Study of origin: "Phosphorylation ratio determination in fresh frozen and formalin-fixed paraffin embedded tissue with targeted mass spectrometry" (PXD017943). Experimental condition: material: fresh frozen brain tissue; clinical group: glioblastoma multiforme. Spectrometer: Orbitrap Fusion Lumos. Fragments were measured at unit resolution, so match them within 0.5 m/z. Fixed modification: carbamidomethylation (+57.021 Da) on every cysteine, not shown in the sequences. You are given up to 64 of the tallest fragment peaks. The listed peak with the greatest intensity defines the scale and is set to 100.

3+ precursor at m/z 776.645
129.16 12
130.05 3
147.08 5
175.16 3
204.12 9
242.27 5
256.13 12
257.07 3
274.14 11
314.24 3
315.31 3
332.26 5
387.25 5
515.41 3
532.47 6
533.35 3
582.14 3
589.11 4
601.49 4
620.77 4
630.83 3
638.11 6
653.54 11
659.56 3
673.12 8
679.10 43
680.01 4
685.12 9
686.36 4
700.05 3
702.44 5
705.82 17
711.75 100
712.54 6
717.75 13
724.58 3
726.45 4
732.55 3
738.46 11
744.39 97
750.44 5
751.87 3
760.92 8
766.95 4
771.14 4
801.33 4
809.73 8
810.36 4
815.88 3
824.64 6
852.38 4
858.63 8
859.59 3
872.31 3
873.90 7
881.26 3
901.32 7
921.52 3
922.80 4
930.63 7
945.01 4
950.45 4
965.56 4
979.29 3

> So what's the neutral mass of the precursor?
The calculation (m/z − 1.00728) × 3 returns 2326.913 Da.

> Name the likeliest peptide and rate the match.
SSVLKS(+79.97)KEES(+79.97)HEQS(+79.97)AEQGK
Probability correct: 0.99
Also possible: n/a

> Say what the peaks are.
744.39 is precursor-H3PO4(3+); 129.16 is y1-H2O; 256.13 is b3-H2O; 274.14 is b3; 204.12 is y2; 858.63 is y14-H3PO4(2+); 387.25 is b4; 332.26 is y3; 702.44 is b12-H3PO4(2+); 175.16 is b2; 630.83 is y10(2+); 515.41 is b5; 314.24 is y3-H2O

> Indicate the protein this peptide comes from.
SPARC-like protein 1 (SPARCL1, Q14515), residues 71 to 89.

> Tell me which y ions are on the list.
y2, y3 and y10.

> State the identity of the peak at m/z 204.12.
For m/z 204.12, the assignment is y2: the last 2 residues (GK), charge 1+.

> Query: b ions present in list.
b2, b3, b4 and b5.